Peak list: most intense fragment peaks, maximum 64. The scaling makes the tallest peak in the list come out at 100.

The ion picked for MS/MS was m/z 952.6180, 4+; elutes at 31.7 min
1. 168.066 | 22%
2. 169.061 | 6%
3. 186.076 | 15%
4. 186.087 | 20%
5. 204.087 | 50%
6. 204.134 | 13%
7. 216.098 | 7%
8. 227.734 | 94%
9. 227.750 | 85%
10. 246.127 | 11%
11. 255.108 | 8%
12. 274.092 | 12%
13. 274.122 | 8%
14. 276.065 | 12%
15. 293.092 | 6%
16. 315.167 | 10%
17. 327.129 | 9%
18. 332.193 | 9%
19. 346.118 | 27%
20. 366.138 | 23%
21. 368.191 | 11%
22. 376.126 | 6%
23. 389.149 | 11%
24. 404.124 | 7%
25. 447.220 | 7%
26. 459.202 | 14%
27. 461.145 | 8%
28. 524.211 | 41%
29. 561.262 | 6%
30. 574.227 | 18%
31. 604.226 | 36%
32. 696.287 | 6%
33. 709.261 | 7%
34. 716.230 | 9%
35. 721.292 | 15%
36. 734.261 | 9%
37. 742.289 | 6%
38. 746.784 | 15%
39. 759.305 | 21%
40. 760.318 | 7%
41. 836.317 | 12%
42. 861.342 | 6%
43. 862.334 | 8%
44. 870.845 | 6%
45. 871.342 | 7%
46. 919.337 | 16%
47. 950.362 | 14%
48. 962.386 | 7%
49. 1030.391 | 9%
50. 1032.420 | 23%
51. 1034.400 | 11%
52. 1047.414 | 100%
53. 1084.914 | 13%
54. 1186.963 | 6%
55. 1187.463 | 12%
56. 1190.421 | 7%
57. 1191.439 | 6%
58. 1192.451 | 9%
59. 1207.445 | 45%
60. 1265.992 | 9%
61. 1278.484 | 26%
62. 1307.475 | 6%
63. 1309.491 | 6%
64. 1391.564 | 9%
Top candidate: GQC(+57.02)LDGQC(+57.02)IC(+57.02)DQGFTGEDC(+57.02)SQLAC(+57.02)PNDC(+57.02)NDQGK
Confidence in the match: firm, 99%
PTMs: carbamidomethylation on C3, carbamidomethylation on C8, carbamidomethylation on C10, carbamidomethylation on C19, carbamidomethylation on C24 and carbamidomethylation on C28
Monoisotopic mass: 3806.4430 Da
Explained intensity: 62%
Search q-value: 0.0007
Neutral mass: 3806.443 Da
Assigned peaks:
204.134 → y2
332.193 → y3
447.220 → y4
561.262 → y5
721.292 → y6
836.317 → y7
950.362 → y8
1047.414 → y9
524.211 → y9^2
1207.445 → y10
604.226 → y10^2
1278.484 → y11
1391.564 → y12
696.287 → y12^2
760.318 → y13^2
1034.400 → y18^2
1084.914 → y19^2
1186.963 → y21^2
186.087 → b2
346.118 → b3
459.202 → b4
574.227 → b5
759.305 → b7
919.337 → b8
1032.420 → b9
1192.451 → b10
1307.475 → b11
315.167 → y3-NH3
1030.391 → y9-NH3
1190.421 → y10-NH3
169.061 → b2-NH3
742.289 → b7-NH3
216.098 → internal SQ
246.127 → internal C(+57.02)L-CO
274.122 → internal C(+57.02)L
276.065 → internal C(+57.02)D
327.129 → internal PND
376.126 → internal C(+57.02)SQ
389.149 → internal C(+57.02)LD
404.124 → internal C(+57.02)DQ
461.145 → internal DGQC(+57.02)
716.230 → internal PNDC(+57.02)ND
1187.463 → y21^2 isotope

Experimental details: Digested with trypsin. Fragment ions were generated by HCD.